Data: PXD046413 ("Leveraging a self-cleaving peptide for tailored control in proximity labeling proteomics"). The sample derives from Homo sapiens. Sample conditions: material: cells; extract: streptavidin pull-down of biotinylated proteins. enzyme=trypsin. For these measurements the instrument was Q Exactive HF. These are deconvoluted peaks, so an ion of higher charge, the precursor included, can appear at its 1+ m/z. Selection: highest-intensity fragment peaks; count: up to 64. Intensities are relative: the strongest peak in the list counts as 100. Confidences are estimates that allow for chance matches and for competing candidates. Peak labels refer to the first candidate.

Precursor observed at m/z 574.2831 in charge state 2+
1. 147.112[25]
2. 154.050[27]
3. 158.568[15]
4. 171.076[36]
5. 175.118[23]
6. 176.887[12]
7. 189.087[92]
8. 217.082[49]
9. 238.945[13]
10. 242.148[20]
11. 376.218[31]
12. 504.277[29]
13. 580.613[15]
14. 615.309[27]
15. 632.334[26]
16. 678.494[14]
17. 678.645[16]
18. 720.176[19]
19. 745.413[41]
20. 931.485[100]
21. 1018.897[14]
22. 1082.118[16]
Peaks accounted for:
  147.112 y1+ +K
  376.218 y4+ +ASA
  504.277 y5+ +Q
  632.334 y6+ +Q
  745.413 y7+ +L
  931.485 y9+ +GE
  217.082 b2+ +SE
  615.309 y6-NH3+
  189.087 a2+
  242.148 int. LQ
Proposed peptides:
1. SEGELQQASAK: 99%
Chemical formula: C46H78N14O20
Monoisotopic mass: 1146.5517 Da
Error: -0.0 ppm
Bonds covered: 6 of 10
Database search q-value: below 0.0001
Protein's organism: Homo sapiens
Observed mass: 1146.552 Da
Order not fixed by the main ion series: S1-E2, G3-E4, A8-A10